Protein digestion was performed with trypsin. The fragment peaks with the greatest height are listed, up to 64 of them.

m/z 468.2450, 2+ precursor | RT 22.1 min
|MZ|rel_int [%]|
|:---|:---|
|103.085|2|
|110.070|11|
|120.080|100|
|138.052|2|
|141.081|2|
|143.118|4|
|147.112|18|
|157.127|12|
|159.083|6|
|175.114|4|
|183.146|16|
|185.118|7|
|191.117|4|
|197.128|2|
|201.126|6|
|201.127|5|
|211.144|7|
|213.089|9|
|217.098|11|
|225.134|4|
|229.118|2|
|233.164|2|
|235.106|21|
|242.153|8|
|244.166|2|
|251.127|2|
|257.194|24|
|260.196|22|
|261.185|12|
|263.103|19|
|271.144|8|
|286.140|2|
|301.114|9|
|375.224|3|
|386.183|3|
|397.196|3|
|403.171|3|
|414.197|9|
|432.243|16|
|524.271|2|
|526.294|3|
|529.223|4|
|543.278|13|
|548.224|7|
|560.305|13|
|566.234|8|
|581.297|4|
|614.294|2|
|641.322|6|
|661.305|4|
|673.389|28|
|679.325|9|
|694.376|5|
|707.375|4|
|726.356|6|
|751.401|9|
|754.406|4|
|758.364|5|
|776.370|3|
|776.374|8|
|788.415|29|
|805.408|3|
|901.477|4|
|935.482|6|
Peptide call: FDIQGDIK, high
Formula: C42H66N10O14
Error: -0.6 ppm
Matched intensity: 53%
Cleavages seen: 7 of 7
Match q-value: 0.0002
Order not shown by the fragments: none
Peak assignments:
- y1, 147.112
- y2, 260.196
- y3, 375.224
- y4, 432.243
- y5, 560.305
- y6, 673.389
- y7, 788.415
- b2, 263.103
- y5-NH3, 543.278
- a2, 235.106
- precursor, 935.482
- internal DI-CO, 201.126
- internal DI, 229.118
- internal GDI, 286.140
- internal QGD, 301.114
- internal DIQG, 414.197
- imm(F), 120.080